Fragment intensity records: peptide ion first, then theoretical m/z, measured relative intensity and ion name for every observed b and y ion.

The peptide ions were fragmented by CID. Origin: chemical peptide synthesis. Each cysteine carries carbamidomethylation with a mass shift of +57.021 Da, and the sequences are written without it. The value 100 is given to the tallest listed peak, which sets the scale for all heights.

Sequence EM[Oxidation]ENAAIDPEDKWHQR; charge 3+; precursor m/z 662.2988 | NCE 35
277.085 1 b2+
303.178 2 y2+
377.709 6 y5++
435.222 3 y6++
440.236 5 y3+
499.744 2 y7++
548.270 76 y8++
591.208 3 b5+
605.784 85 y9++
626.316 7 y4+
662.245 1 b6+
697.844 100 y11++
733.363 38 y12++
754.411 5 y5+
775.329 1 b7+
790.384 30 y13++
854.906 35 y14++
869.438 2 y6+
890.356 4 b8+
1095.533 2 y8+

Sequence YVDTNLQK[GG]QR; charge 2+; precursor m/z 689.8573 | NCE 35
263.139 17 b2+
303.178 20 y2+
378.166 13 b3+
393.733 3 y5++
450.754 3 y6++
479.214 7 b4+
501.278 13 y7++
545.315 60 y3+
558.791 100 y8++
593.257 10 b5+
608.326 5 y9++
673.374 76 y4+
706.341 15 b6+
786.458 42 y5+
834.399 11 b7+
900.501 29 y6+
1001.549 26 y7+
1076.537 13 b8+
1116.576 36 y8+
1204.596 12 b9+

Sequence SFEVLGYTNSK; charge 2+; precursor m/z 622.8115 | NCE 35
234.145 3 y2+
235.108 10 b2+
348.188 7 y3+
364.150 15 b3+
449.235 19 y4+
463.219 23 b4+
505.761 6 y9++
576.303 53 b5+
579.295 3 y10++
612.299 18 y5+
633.324 4 b6+
669.320 100 y6+
782.404 41 y7+
796.388 15 b7+
881.473 17 y8+
897.435 6 b8+
1010.515 20 y9+
1011.478 8 b9+
1098.510 4 b10+

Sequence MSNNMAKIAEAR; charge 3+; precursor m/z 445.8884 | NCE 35
175.119 2 y1+
219.080 4 b2+
246.156 18 y2+
280.164 2 y5++
344.211 4 y6++
375.199 9 y3+
379.730 3 y7++
481.233 2 b9++
502.271 5 y9++
545.755 2 b10++
559.320 50 y5+
578.206 1 b5+
602.809 100 y11++
649.243 3 b6+
777.338 3 b7+

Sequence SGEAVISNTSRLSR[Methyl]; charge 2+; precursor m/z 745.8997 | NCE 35
274.103 6 b3+
276.167 4 y2+
345.140 25 b4+
389.251 13 y3+
424.241 5 y7++
444.209 25 b5+
467.757 6 y8++
524.299 7 y9++
545.352 7 y4+
551.778 3 b11++
557.293 12 b6+
573.833 12 y10++
608.320 4 b12++
609.352 100 y11++
632.384 11 y5+
644.325 5 b7+
651.836 9 b13++
673.873 18 y12++
702.384 28 y13++
733.432 6 y6+
758.368 1 b8+
847.474 4 y7+
859.416 7 b9+
934.506 10 y8+
1047.591 11 y9+
1102.549 10 b11+
1146.659 3 y10+
1215.633 12 b12+
1217.696 2 y11+
1302.665 45 b13+
1346.739 1 y12+

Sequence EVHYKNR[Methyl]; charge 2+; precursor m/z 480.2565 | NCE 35
189.135 8 y1+
229.118 2 b2+
265.124 1 b4++
303.178 8 y2+
329.171 1 b5++
366.177 100 b3+
415.735 31 y6++
431.272 21 y3+
529.241 5 b4+
594.336 33 y4+
657.336 2 b5+
731.395 6 y5+
771.378 5 b6+

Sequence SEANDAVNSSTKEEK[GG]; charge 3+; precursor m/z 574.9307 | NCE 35
217.082 18 b2+
261.156 4 y1+
288.119 3 b3+
402.162 1 b4+
418.211 1 y6++
461.727 3 y7++
517.189 3 b5+
519.241 10 y3+
568.283 2 y9++
603.802 9 y10++
647.336 2 y4+
661.315 9 y11++
667.297 1 b13++
687.294 2 b7+
718.337 18 y12++
731.818 3 b14++
748.384 4 y5+
753.855 100 y13++
801.337 1 b8+
818.376 3 y14++
835.416 3 y6+
922.448 2 y7+
1036.491 2 y8+

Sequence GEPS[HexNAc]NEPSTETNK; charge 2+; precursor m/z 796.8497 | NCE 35
362.203 2 y3+
491.246 1 y4+
592.294 1 y5+
703.818 100 y11++
776.378 19 y7+
905.421 4 y8+
1019.464 3 y9+

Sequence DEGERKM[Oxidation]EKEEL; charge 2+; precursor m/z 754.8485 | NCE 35
518.282 9 y4+
539.782 9 y8++
560.259 12 b9++
587.242 3 b5+
624.780 16 b10++
632.814 31 y10++
647.325 6 y5+
689.301 62 b11++
697.335 100 y11++
715.337 22 b6+
794.360 3 y6+
862.372 3 b7+
991.415 9 b8+
1078.556 3 y8+
1119.510 6 b9+

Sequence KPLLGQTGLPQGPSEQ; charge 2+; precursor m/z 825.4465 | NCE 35
452.323 3 b4+
460.204 7 y4+
509.345 2 b5+
517.225 15 y5+
595.848 4 b12++
637.403 5 b6+
645.284 1 y6+
687.891 2 b14++
738.451 8 b7+
742.337 92 y7+
752.412 13 b15++
795.472 3 b8+
855.421 2 y8+
908.556 100 b9+
912.442 3 y9+
1005.609 3 b10+
1013.490 4 y10+
1133.668 27 b11+
1190.689 13 b12+
1198.570 4 y12+
1311.654 1 y13+
1374.774 1 b14+
1424.738 1 y14+
1503.817 2 b15+

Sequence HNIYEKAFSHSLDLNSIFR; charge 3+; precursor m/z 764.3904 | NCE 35
252.109 19 b2+
261.655 2 y4++
318.677 2 y5++
322.187 5 y2+
329.153 2 b5++
365.193 11 b3+
375.219 5 y6++
393.201 2 b6++
428.719 3 b7++
432.732 5 y7++
435.271 3 y3+
489.274 2 y8++
502.253 2 b8++
522.303 9 y4+
528.257 6 b4+
532.790 8 y9++
601.320 16 y10++
614.299 41 b10++
636.346 27 y5+
644.836 10 y11++
657.299 39 b5+
714.357 25 b12++
718.370 35 y12++
749.430 80 y6+
753.889 16 y13++
771.870 6 b13++
785.394 12 b6+
817.936 14 y14++
828.412 7 b14++
856.431 6 b7+
864.457 33 y7+
882.457 15 y15++
885.434 18 b15++
928.950 5 b16++
963.989 66 y16++
977.541 39 y8+
985.492 10 b17++
1003.500 17 b8+
1020.531 100 y17++
1059.026 7 b18++
1064.573 59 y9+
1077.553 97 y18++
1090.532 16 b9+
1201.632 12 y10+
1288.664 9 y11+
1314.623 2 b11+
1435.733 2 y12+
1506.770 2 y13+
1634.865 2 y14+

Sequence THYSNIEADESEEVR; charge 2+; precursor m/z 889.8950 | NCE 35
274.187 3 y2+
402.177 23 b3+
403.230 5 y3+
489.209 4 b4+
532.273 3 y4+
603.252 9 b5+
619.305 13 y5+
688.784 6 b12++
689.310 2 y12++
716.336 37 b6+
748.347 30 y6+
770.842 4 y13++
839.371 15 y14++
845.379 28 b7+
863.374 43 y7+
916.416 13 b8+
934.411 42 y8+
1031.443 19 b9+
1063.454 79 y9+
1160.485 10 b10+
1176.538 28 y10+
1247.517 2 b11+
1290.581 22 y11+
1376.560 7 b12+
1377.613 61 y12+
1505.603 11 b13+
1540.676 100 y13+
1604.671 8 b14+